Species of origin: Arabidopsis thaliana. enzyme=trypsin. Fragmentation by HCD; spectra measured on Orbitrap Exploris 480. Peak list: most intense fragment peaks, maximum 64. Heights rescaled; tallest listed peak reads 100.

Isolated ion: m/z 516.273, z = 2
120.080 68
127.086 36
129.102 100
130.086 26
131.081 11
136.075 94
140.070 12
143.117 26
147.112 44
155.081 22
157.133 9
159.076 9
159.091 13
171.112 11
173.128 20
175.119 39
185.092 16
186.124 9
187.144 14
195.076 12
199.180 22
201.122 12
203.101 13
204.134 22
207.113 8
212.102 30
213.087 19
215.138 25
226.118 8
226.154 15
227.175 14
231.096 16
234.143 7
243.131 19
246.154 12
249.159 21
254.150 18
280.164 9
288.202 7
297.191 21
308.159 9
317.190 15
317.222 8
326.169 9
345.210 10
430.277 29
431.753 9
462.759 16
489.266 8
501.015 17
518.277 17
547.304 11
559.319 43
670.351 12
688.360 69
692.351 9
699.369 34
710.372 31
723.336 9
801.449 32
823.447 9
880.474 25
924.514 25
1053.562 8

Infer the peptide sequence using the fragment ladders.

Precursor: m/z 516.273; charge: 2+; neutral mass: 1030.531 Da.

y ions: C-terminus first, starting mass water plus a proton (19.018):
y1 175.119: +156.101 = R
y2 246.154: +71.035 = A
y3 317.190: +71.036 = A
y4 430.277: +113.087 = L/I
y5 559.319: +129.042 = E
y6 688.360: +129.041 = E
y7 801.449: +113.089 = L/I
MH+ minus the last y ion: 230.09 = a gap that fits E + T, or M + V (order open)

Putting the steps together: {230.09}LEELAAR. This is not a full sequence. L is written for L/I.

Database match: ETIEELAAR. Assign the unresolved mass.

230.09 = ET (calculated 230.090)
Whole peptide: calculated 1030.529 Da, measured 1030.531.

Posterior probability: 99%
Explained peaks: 175.12: y1; 246.15: y2; 317.19: y3; 430.28: y4; 559.32: y5; 280.16: y5++; 688.36: y6; 801.45: y7; 231.10: b2; 670.35: y6-H2O; 213.09: b2-H2O; 326.17: b3-H2O; 203.10: a2